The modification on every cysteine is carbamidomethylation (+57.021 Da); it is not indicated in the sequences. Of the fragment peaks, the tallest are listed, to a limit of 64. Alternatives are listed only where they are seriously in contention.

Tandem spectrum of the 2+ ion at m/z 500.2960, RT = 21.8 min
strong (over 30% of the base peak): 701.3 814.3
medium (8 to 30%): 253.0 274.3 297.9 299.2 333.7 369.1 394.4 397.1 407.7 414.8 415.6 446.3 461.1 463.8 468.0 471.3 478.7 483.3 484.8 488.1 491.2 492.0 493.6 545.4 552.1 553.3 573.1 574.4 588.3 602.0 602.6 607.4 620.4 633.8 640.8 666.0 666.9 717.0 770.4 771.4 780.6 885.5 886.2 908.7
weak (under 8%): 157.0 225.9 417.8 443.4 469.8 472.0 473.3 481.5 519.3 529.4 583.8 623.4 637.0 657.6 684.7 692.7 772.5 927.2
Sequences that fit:
#1 LNALVVEGGK - fairly confident, 90%
Mods: none | Elemental formula: C44H78N12O14 | Calculated mass: 998.5760 Da | Mass error: +1.4 ppm | Share of listed intensity explained: 17% | Backbone bonds with an ion: 2 of 9 | Protein's organism: Akkermansia muciniphila | Precursor neutral mass: 998.577 Da | Order taken from the database: L1-A3, V5-K10
Fragment matches: 588.3 is y(6), 701.3 is y(7), 299.2 is b(3), 471.3 is y(5)-H2O, 491.2 is p-H2O++

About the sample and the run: Sample: Akkermansia muciniphila ATCC BAA-835. The study asks whether Akkermansia muciniphila can grow on human milk and degrade human milk oligosaccharides using its mucin-degrading enzymes. Label-free proteomics compared cells grown in basal medium with purified mucin (15 h) against cells grown with 10% human milk (48 h), with 4 biological replicates each and each gel lane cut into three slices. Sample details: strain: Muc T (ATCC BAA-835); material: cells; genotype: wild type; medium: basal medium with 0.5% purified mucin; time: 15 h. Proteins were digested with trypsin. Fragmentation: CID; instrument: LTQ Orbitrap. Fragment masses are of low resolution, good to about 0.5 m/z.